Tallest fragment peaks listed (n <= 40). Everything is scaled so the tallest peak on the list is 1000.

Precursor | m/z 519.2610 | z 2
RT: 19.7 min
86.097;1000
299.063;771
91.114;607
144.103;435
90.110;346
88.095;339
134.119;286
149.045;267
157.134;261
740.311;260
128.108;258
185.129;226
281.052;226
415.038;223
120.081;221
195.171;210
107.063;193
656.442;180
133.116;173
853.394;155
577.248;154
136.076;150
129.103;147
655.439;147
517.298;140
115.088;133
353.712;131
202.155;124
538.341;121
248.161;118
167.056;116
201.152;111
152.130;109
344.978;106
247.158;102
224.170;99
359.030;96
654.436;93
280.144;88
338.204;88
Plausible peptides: {"LAIYADDEK": "fairly confident"}
PTMs: none
Molecular formula: C46H72N10O17
Calculated monoisotopic mass: 1036.5077 Da
Precursor error: -0.2 ppm
Bonds covered: 3 of 8
Neutral mass: 1036.507 Da
Matched peaks: 86.097 is immonium L/I, 157.134 is a2, 740.311 is y6, 185.129 is b2, 853.394 is y7, 577.248 is y5, 136.076 is immonium Y, 129.103 is y1-H2O

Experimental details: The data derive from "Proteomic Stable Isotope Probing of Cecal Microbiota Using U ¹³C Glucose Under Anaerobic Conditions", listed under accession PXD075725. The sample: organism: mouse cecal microbiota; treatment: 100% U-13C glucose labelling; medium: deoxygenated M9 medium with 0.3 g/L sodium thioglycolate; setting: anaerobic incubation. Proteins were digested with trypsin. Instrument = Orbitrap Fusion Lumos; fragmentation = HCD.